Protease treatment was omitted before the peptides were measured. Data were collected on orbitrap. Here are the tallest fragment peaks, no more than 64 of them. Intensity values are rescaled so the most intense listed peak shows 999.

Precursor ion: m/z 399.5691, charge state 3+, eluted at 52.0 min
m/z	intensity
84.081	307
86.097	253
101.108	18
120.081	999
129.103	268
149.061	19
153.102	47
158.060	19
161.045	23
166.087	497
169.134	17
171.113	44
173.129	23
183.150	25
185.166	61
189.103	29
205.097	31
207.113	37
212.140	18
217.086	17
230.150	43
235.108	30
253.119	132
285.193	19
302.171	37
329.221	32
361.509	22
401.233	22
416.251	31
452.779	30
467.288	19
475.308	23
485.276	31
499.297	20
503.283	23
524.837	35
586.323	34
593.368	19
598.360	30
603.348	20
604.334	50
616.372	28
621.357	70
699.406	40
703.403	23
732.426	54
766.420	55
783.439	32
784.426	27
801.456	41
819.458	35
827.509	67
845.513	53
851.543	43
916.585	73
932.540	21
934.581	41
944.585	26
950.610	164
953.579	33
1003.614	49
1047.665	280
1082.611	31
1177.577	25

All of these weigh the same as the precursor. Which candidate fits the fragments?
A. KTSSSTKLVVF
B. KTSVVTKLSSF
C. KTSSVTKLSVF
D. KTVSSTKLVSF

Chosen: D (KTVSSTKLVSF).

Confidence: 99%
Matched peaks:
  84.081 immonium K-NH3
  86.097 immonium L/I
  101.108 a1
  120.081 immonium F
  166.087 y1
  212.140 b2-H2O
  230.150 b2
  235.108 y2-H2O
  253.119 y2
  329.221 b3
  416.251 b4
  485.276 b5-H2O
  503.283 b5
  586.323 b6-H2O
  593.368 y5
  604.334 b6
  732.426 b7
  827.509 b8-H2O
  845.513 b8
  916.585 a9
  944.585 b9